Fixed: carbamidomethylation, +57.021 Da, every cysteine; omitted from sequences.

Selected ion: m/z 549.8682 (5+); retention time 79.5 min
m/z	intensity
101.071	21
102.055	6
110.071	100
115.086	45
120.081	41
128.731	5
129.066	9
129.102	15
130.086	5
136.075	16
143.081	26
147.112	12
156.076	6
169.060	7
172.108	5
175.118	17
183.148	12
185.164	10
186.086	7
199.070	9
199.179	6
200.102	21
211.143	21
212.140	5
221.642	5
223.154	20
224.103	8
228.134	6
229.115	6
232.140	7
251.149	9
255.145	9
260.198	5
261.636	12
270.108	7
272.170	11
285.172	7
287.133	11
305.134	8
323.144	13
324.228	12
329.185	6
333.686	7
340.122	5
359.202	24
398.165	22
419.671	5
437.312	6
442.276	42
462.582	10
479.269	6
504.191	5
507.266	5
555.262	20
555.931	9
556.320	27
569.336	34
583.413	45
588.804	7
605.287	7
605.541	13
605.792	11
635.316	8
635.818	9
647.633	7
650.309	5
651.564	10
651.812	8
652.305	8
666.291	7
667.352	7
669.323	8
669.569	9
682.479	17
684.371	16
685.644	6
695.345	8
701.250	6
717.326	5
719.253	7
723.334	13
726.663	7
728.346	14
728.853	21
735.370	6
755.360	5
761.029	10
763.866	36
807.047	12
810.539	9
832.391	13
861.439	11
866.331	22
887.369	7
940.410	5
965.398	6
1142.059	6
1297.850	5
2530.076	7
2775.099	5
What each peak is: 110.071 (H immonium), 115.086 (a2+), 120.081 (F immonium), 763.866 (y13++), 569.336 (y5+), 143.081 (b2+), 359.202 (y3+), 200.102 (b3+), 728.853 (y12++ isotope), 101.071 (Q immonium), 555.262 (y14+++), 175.118 (y1+), 136.075 (Y immonium), 728.346 (y12++), 832.391 (y14++), 323.144 (internal-GQH), 723.334 (y18+++), 272.170 (y2+), 861.439 (y7+), 761.029 (y19+++), 635.818 (y10++ isotope), 255.145 (y2-NH3+), 224.103 (b5-H2O++), 635.316 (y10++), 285.172 (y5++), 685.644 (y17+++), 102.055 (E immonium), 228.134 (y4-NH3++), 755.360 (y13-NH3++), 172.108 (a3+)
Suggested sequence: AAGQHIIDEFHAADRHDYEPLSPR (99%)
Modified residues: none; Calculated mass: 2744.3055 Da; Backbone bonds with an ion: 14 of 23; Measured neutral mass: 2744.305 Da

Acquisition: The digestion used trypsin. Instrument: Q Exactive, HCD.